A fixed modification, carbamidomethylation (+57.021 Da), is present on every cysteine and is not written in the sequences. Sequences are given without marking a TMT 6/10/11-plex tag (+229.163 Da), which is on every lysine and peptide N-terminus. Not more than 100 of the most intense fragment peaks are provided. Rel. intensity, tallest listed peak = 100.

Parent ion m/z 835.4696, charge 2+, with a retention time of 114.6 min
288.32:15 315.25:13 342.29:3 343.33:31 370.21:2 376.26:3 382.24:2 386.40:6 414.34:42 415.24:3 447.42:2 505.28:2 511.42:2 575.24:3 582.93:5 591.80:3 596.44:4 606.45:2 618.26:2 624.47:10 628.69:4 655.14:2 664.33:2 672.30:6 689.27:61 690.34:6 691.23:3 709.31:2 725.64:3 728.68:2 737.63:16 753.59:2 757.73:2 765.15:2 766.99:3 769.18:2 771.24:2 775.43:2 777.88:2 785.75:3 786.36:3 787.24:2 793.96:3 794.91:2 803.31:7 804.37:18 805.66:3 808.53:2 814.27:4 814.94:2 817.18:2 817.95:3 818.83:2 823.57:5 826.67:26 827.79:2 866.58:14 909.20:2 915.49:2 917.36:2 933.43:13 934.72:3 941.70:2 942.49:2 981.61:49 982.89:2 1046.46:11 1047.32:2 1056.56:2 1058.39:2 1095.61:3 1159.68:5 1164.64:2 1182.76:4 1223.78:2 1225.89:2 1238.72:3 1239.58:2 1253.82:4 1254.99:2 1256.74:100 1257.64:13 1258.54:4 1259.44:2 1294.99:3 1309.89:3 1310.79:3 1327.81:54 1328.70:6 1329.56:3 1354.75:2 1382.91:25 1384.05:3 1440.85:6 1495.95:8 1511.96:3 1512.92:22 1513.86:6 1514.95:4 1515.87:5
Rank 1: IAPLLEDNSAELR
P(correct): 99%
Molecular formula: C70[13C]4H125N18[15N]O24
Precursor mass error: -0.2 ppm
Share of listed intensity explained: 76%
Bond coverage: 12 of 12
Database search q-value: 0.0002
Source protein: Uncharacterized protein (PAPYR_6694, A0ABQ8UER1)
Location: 433-445
Species: Paratrimastix pyriformis
Neutral mass: 1668.925 Da
Residues the ladder does not order: none
Marked peaks: 288.32: y(2), 315.25: a(1), 343.33: b(1), 386.40: a(2), 414.34: b(2), 415.24: b(2) M+1, 511.42: b(3), 575.24: y(5), 596.44: a(4), 624.47: b(4), 672.30: y(6)-NH3, 689.27: y(6), 690.34: y(6) M+1, 737.63: b(5), 786.36: y(7)-H2O, 804.37: y(7), 826.67: prec-H2O++, 866.58: b(6), 933.43: y(8), 981.61: b(7), 1046.46: y(9), 1047.32: y(9) M+1, 1095.61: b(8), 1159.68: y(10), 1164.64: b(9)-H2O, 1182.76: b(9), 1238.72: y(11)-H2O, 1253.82: b(10), 1254.99: b(10) M+1, 1256.74: y(11), 1257.64: y(11) M+1, 1310.79: y(12)-NH3, 1327.81: y(12), 1328.70: y(12) M+1, 1382.91: b(11), 1384.05: b(11) M+1, 1495.95: b(12)

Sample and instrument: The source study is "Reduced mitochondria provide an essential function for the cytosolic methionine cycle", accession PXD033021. The analysed material came from Paratrimastix pyriformis. Conditions of this sample: material: cells; tmt channels: differential centrifugation subcellular fractions (LOPIT). Enzymatic digestion was performed using trypsin. Acquisition details: instrument Orbitrap Fusion, fragmentation CID. Fragments were measured at unit resolution, so match them within 0.5 m/z.